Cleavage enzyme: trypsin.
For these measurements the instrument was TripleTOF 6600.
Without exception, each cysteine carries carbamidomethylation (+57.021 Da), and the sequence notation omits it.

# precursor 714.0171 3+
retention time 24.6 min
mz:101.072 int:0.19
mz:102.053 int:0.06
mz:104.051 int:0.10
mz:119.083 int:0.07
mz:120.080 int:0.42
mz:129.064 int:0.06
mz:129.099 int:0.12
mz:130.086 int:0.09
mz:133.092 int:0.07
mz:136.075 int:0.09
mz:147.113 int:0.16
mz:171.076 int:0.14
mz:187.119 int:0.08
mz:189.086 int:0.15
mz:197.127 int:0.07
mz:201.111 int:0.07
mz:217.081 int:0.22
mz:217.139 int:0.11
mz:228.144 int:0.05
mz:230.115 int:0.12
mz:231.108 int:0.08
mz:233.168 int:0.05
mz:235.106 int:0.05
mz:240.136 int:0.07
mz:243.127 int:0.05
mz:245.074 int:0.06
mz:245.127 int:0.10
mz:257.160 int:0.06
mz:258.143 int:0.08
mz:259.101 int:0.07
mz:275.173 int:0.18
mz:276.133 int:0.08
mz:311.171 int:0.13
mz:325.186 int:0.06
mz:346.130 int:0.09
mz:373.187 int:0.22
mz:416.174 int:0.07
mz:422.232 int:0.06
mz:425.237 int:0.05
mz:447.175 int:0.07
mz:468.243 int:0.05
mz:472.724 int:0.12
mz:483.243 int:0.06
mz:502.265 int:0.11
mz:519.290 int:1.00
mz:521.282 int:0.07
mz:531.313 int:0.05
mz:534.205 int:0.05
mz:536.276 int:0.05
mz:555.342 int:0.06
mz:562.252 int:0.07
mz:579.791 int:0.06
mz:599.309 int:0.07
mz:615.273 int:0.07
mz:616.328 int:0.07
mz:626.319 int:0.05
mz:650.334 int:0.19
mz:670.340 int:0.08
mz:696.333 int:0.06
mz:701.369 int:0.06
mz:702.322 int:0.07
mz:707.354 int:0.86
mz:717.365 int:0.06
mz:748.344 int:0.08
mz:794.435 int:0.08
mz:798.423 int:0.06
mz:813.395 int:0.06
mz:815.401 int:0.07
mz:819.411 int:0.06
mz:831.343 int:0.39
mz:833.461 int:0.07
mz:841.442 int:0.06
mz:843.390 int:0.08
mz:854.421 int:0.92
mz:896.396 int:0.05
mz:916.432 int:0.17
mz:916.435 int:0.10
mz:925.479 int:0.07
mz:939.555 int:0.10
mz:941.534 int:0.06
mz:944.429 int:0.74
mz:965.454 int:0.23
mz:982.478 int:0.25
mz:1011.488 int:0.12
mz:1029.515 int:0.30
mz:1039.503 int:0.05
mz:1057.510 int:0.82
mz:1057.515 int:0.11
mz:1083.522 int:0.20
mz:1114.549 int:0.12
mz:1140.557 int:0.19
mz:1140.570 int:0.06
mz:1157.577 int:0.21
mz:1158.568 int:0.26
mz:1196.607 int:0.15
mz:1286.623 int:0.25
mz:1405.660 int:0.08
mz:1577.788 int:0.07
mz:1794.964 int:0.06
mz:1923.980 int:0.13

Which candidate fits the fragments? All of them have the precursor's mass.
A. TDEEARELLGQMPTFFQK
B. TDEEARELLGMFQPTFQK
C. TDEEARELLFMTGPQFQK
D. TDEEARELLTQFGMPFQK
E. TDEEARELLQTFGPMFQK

Candidate D: TDEEARELLTQFGMPFQK. How many b and y ions match? 14 for A, 14 for B, 13 for C, 21 for D and 17 for E.

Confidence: very high
Interpreted peaks:
- 101.072: imm Q
- 104.051: imm M
- 120.080: imm F
- 130.086: y1-NH3
- 147.113: y1
- 189.086: a2
- 217.081: b2
- 228.144: internal AR
- 230.115: internal TQ
- 245.127: internal PF
- 257.160: y2-H2O
- 258.143: y2-NH3
- 275.173: y2
- 276.133: internal QF
- 346.130: b3
- 373.187: internal PFQ
- 416.174: b7++
- 422.232: y3
- 472.724: b8++
- 502.265: y4-NH3
- 519.290: y4
- 579.791: b10++
- 650.334: y5
- 707.354: y6
- 831.343: b7
- 854.421: y7
- 916.435: a8
- 944.429: b8
- 965.454: y8-NH3
- 982.478: y8
- 1011.488: y17-NH3++
- 1029.515: a9
- 1039.503: b9-H2O
- 1057.515: b9
- 1083.522: y9
- 1140.557: b10-H2O
- 1158.568: b10
- 1196.607: y10
- 1286.623: b11
- 1577.788: y13-NH3
- 1923.980: y16